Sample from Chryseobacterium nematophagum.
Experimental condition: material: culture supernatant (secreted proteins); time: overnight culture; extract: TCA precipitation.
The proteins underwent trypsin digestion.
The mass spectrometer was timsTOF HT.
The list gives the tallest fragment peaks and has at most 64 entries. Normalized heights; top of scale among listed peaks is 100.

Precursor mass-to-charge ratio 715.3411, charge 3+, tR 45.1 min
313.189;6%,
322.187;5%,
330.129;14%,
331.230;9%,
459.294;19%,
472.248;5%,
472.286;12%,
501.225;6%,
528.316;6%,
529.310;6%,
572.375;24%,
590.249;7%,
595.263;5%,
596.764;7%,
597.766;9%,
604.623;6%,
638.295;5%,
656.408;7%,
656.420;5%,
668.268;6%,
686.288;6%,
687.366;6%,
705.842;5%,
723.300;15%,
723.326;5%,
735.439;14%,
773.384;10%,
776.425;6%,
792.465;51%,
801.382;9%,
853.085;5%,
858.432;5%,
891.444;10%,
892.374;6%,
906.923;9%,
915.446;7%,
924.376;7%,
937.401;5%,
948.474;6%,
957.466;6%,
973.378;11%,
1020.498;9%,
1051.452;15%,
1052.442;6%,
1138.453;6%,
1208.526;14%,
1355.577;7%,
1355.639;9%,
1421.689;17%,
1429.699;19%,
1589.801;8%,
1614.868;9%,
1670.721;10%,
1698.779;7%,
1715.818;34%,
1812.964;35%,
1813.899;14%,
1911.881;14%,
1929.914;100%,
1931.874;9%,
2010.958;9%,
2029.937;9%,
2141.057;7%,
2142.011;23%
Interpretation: DVDVNGHAENWDGYLQAIK (prob. 99%)
Monoisotopic mass: 2142.9970 Da
Explained intensity: 44%
Backbone bonds with an ion: 11 of 18
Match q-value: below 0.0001
Source protein: Sulfatase (D1632_07005, A0A3M7LBF3)
Protein positions: 196-214
Taxon: Chryseobacterium nematophagum
Fragment assignments:
  331.230 y3
  459.294 y4
  572.375 y5
  735.439 y6
  792.465 y7
  801.382 y14 2+
  1715.818 y15
  1929.914 y17
  330.129 b3
  937.401 b9
  1051.452 b10
  1698.779 y15-NH3
  1911.881 y17-H2O
  2010.958 y18-H2O
  668.268 b12-NH3 2+
  313.189 LQA internal